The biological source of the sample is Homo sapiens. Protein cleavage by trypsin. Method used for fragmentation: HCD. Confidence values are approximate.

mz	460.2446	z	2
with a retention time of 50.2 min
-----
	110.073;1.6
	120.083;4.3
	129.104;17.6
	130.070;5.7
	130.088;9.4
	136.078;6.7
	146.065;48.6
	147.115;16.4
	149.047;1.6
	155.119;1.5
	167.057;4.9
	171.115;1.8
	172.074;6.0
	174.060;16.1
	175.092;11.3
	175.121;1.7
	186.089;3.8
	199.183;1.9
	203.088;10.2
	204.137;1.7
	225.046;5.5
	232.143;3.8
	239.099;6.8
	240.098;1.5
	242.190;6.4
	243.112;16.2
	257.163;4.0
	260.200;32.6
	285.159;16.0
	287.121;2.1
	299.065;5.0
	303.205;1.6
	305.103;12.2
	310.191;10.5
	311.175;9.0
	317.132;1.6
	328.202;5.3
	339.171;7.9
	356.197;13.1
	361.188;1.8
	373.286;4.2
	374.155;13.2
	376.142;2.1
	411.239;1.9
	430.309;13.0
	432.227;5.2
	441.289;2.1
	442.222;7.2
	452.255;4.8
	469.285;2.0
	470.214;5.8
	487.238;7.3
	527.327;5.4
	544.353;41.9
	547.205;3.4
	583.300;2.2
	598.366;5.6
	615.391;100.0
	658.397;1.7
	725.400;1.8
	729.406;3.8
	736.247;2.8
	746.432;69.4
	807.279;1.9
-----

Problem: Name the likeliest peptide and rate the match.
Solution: (ac)-MMANGILK (99%)

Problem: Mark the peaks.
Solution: 147.115 y(1); 260.200 y(2); 373.286 y(3); 430.309 y(4); 544.353 y(5); 615.391 y(6); 746.432 y(7); 174.060 b(1); 305.103 b(2); 376.142 b(3); 547.205 b(5); 129.104 y(1)-H2O; 130.088 y(1)-NH3; 242.190 y(2)-H2O; 527.327 y(5)-NH3; 598.366 y(6)-NH3; 729.406 y(7)-NH3; 146.065 a(1); 171.115 int GI; 172.074 int NG; 175.092 int MA-CO; 186.089 int AN; 203.088 int MA; 243.112 int ANG; 285.159 int NGI; 317.132 int MAN; 356.197 int ANGI; 374.155 int MANG